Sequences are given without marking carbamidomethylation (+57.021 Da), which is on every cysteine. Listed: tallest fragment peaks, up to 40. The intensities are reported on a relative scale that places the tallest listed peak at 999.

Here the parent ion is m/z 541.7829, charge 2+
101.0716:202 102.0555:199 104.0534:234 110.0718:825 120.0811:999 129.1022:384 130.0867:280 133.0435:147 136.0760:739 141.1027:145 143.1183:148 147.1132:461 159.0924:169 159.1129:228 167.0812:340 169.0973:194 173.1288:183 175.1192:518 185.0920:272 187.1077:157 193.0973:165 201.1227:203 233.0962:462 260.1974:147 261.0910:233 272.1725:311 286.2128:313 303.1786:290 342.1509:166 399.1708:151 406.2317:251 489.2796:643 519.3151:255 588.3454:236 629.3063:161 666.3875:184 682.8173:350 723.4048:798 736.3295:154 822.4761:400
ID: EMVGFLSATK
Match confidence: 99%
PTMs: none
Chemical formula: C48H79N11O15S
Theoretical neutral mass: 1081.5478 Da
Bonds covered: 6 of 9
Protein match: Myosin IXB (MYO9B, A0A8V1AFP8)
Protein's organism: Gallus gallus
Order taken from the database: E1-M2, S7-T9
Identified fragments:
101.0716 202 ?
102.0555 199 a1
104.0534 234 Imm-M
110.0718 825 ?
120.0811 999 Imm-F
129.1022 384 y1-H2O
130.0867 280 y1-NH3
133.0435 147 ?
136.0760 739 ?
141.1027 145 ?
143.1183 148 ?
147.1132 461 y1
159.0924 169 ?
159.1129 228 ?
167.0812 340 ?
169.0973 194 ?
173.1288 183 ?
175.1192 518 ?
185.0920 272 ?
187.1077 157 ?
193.0973 165 ?
201.1227 203 ?
233.0962 462 a2
260.1974 147 ?
261.0910 233 b2
272.1725 311 ?
286.2128 313 ?
303.1786 290 ?
342.1509 166 b3-H2O
399.1708 151 b4-H2O
406.2317 251 y4
489.2796 643 ?
519.3151 255 y5
588.3454 236 ?
629.3063 161 ?
666.3875 184 y6
682.8173 350 ?
723.4048 798 y7
736.3295 154 ?
822.4761 400 y8

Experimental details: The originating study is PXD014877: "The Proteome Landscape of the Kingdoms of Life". Sample conditions: organism: Gallus gallus; fraction: high-pH fraction 7. Proteins were cut into peptides with trypsin. The spectra come from Q Exactive, and fragmentation was by HCD.